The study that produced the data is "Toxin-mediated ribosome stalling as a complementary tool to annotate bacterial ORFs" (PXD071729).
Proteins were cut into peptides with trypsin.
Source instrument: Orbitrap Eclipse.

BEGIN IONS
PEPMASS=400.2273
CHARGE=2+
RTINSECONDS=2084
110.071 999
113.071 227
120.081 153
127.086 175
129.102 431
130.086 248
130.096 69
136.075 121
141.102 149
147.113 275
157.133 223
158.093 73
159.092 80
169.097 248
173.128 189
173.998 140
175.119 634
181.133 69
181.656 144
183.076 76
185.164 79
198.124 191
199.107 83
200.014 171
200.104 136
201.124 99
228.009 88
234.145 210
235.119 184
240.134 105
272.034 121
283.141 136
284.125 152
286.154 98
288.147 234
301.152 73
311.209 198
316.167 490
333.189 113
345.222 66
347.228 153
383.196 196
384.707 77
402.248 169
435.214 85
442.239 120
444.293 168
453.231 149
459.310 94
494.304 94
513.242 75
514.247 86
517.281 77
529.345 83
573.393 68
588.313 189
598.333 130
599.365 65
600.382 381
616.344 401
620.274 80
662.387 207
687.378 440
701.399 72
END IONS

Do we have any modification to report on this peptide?
No, nothing to report.

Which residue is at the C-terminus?
K = lysine.

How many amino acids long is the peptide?
7 residues.

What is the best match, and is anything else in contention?
HPAFLSK 99%

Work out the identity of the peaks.
y(1) at 147.113; y(2) at 234.145; y(3) at 347.228; y(6) at 662.387; b(2) at 235.119; b(4) at 453.231; y(1)-H2O at 129.102; y(1)-NH3 at 130.086; b(3)-H2O at 288.147; b(4)-H2O at 435.214; internal-PAF at 316.167; imm(H) at 110.071; imm(F) at 120.081
Probably mixed in: IAGDVVAR, charge 2, m/z 400.74; its peaks: y(1) at 175.119; y(3) at 345.222; y(4) at 444.293; y(6) at 616.344; y(7) at 687.378